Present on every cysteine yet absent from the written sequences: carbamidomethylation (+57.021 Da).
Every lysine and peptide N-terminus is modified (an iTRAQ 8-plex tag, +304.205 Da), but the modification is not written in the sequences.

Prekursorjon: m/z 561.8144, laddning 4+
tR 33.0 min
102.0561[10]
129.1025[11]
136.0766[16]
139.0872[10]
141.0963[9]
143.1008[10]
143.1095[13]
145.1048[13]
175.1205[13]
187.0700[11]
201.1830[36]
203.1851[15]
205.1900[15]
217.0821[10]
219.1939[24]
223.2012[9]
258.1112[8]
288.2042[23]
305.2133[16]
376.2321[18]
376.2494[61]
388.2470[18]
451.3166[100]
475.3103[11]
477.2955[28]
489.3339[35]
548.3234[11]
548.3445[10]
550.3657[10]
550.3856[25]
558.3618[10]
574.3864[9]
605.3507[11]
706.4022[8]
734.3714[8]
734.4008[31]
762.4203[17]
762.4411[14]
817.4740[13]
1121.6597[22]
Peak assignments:
451.3166: y1+ +K
550.3856: y2+ +V
376.2494: b1+ +A
489.3339: b2+ +I
762.4203: b5+ +SEG
102.0561: immonium E
305.2133: intact tag
First choice: AISEGFQSEQLAEVK - good, 90%
Elemental formula: C85[13C]14H162N24[15N]2O32 | Calculated mass: 2243.2259 Da | Precursor mass error: +1.2 ppm | Cleavages seen: 5 of 14 | Protein match: VLIG-type G domain-containing protein (TTC39B, A0ABI7ZCG3) | Residues: 370-384 | Precursor neutral mass: 2243.228 Da | Residues whose order the peaks leave open: S3-G5, F6-E13

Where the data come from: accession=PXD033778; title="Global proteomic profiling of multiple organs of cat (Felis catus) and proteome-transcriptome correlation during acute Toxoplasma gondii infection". The material is from Felis catus. Experimental condition: time: 7 days post-infection. Proteins were cut into peptides with trypsin. Instrument used: TripleTOF 5600.